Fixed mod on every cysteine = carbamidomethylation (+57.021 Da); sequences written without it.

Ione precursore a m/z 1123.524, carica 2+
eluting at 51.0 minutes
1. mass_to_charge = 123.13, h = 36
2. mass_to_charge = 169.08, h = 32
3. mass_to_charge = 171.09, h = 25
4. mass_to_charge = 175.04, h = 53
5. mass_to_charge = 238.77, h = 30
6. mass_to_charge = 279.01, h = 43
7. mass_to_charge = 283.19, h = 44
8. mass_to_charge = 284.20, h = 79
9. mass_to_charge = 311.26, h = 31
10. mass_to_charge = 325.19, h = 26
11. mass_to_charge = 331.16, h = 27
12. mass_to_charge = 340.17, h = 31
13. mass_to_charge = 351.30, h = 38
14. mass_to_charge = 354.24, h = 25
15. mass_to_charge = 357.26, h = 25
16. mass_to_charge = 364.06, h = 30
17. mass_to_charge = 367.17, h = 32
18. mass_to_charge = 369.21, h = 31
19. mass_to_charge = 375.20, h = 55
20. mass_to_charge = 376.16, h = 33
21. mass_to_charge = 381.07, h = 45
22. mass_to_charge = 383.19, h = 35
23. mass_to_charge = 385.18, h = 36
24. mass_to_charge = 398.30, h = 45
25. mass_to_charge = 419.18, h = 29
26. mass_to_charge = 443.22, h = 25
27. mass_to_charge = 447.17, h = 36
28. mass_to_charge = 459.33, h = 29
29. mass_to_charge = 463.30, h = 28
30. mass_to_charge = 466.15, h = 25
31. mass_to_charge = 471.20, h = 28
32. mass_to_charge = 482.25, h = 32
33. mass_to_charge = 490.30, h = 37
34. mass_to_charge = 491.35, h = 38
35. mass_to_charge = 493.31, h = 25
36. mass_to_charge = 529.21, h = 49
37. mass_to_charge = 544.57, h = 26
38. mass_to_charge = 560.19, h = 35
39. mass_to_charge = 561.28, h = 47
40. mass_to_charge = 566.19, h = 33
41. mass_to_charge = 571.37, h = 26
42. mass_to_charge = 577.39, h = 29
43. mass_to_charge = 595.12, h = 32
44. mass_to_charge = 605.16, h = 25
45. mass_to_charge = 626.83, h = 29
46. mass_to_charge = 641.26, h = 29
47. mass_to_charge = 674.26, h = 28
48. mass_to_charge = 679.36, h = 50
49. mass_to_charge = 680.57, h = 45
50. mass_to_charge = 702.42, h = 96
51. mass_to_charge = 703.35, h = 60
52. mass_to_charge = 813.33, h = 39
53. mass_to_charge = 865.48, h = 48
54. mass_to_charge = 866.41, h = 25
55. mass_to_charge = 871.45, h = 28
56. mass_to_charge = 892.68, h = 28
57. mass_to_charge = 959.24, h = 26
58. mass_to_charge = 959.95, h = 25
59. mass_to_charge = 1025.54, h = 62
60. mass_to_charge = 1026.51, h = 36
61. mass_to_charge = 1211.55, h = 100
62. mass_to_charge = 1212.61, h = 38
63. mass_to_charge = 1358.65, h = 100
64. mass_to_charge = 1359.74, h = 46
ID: ITNPADYLFSVCYPDDSLR (99%)
Modifications: only the fixed ones | Backbone bonds with an ion: 9 of 18 | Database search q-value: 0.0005 | Observed mass: 2245.033 Da | Residues the ladder does not order: I1-L8, S10-V11, S17-L18
Assignments: 175.04 y1, 311.26 b3-H2O, 357.26 y3-H2O, 375.20 y3, 398.30 a4, 490.30 y4, 605.16 y5, 702.42 y6, 865.48 y7, 866.41 y7 M+1, 871.45 b8-NH3, 1025.54 y8, 1026.51 y8 M+1, 1211.55 y10, 1212.61 y10 M+1, 1358.65 y11, 1359.74 y11 M+1

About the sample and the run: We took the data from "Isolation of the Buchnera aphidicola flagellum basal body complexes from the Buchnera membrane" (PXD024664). Species of origin: Buchnera aphidicola str. APS (Acyrthosiphon pisum). Tests a procedure to isolate flagellum basal body complexes from the membrane of the aphid endosymbiont Buchnera aphidicola. Samples were taken at five successive purification steps (lysate, pH 10, first spin, third spin, final pellet) and analysed by proteomics to follow the enrichment of flagellum-related proteins. Sample details: strain: APS (symbiont of Acyrthosiphon pisum); material: Buchnera cells isolated from pea aphids; host: Acyrthosiphon pisum line LSR1, 4th instar. The protease used was trypsin. The peptides were measured on Orbitrap Fusion. Expect fragment mass errors of up to 0.5 m/z.